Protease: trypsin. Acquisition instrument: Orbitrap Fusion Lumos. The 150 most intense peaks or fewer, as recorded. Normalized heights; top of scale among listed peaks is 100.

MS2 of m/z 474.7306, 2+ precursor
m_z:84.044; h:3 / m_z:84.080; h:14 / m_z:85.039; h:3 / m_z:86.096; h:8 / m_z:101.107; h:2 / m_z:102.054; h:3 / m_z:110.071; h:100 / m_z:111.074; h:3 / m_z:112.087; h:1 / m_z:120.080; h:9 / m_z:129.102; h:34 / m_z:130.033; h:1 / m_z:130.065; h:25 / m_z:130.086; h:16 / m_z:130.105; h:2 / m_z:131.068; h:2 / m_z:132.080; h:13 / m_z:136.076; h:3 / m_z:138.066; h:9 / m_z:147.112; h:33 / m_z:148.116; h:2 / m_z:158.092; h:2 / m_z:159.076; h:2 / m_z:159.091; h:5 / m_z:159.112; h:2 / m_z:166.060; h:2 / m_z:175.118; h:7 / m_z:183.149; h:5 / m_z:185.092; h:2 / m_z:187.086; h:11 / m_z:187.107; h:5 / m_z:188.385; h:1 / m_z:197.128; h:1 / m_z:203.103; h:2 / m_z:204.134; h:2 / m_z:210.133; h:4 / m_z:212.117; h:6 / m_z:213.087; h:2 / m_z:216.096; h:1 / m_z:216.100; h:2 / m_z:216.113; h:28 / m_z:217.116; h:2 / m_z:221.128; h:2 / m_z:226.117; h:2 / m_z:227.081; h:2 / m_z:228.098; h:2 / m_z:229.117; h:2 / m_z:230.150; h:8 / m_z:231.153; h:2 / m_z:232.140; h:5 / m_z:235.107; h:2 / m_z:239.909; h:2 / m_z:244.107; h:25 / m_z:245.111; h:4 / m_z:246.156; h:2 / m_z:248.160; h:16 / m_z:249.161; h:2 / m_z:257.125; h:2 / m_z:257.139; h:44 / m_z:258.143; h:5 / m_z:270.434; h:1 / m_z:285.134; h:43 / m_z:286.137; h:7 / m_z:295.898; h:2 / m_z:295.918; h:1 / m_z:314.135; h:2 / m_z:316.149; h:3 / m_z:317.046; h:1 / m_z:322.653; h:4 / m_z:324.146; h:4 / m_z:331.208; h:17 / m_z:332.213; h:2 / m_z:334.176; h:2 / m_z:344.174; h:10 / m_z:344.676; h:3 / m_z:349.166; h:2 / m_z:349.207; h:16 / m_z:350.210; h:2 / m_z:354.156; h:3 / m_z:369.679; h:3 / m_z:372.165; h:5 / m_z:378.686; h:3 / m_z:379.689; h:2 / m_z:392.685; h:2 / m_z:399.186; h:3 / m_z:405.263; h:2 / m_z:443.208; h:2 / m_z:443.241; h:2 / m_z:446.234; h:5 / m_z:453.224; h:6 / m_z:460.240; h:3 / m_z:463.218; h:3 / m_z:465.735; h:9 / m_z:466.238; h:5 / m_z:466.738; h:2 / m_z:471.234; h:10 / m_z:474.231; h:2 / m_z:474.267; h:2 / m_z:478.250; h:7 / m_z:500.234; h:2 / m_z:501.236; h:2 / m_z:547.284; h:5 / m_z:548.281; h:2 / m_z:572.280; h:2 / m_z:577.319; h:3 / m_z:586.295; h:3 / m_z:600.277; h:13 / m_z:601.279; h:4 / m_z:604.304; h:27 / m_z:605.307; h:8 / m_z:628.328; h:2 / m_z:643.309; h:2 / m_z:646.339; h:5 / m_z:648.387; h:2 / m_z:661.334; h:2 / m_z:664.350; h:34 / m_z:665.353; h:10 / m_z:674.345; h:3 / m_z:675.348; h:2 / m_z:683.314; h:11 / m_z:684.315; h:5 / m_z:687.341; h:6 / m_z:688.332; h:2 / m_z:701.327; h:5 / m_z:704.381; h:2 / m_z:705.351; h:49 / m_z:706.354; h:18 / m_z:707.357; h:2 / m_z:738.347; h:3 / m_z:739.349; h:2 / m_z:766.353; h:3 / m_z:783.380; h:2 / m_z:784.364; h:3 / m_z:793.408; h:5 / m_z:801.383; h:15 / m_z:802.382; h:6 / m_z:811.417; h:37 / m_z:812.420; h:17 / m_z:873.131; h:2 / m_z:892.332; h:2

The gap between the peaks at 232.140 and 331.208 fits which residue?
The residue matching the gap of 99.068 is valine (V), residue mass 99.068.

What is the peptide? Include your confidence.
{"GWTGTDVGR": "secure"}

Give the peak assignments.
175.118 -> y1; 232.140 -> y2; 331.208 -> y3; 446.234 -> y4; 547.284 -> y5; 604.304 -> y6; 705.351 -> y7; 244.107 -> b2; 158.092 -> y1-NH3; 586.295 -> y6-H2O; 687.341 -> y7-H2O; 344.174 -> y7-H2O++; 216.113 -> a2; 316.149 -> internal-TDV; 112.087 -> immonium R-NH3; 159.091 -> immonium W; 217.116 -> a2 isotope; 245.111 -> b2 isotope; 332.213 -> y3 isotope; 344.676 -> y7-H2O++ isotope; 605.307 -> y6 isotope; 706.354 -> y7 isotope; 707.357 -> y7 2nd isotope

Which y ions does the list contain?
y1, y2, y3, y4, y5, y6 and y7.

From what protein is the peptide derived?
Uncharacterized protein (CTI18_04975, A0A2G8IB51), residues 44 to 52 (shared; other genes: 1).

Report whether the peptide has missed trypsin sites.
No site was missed.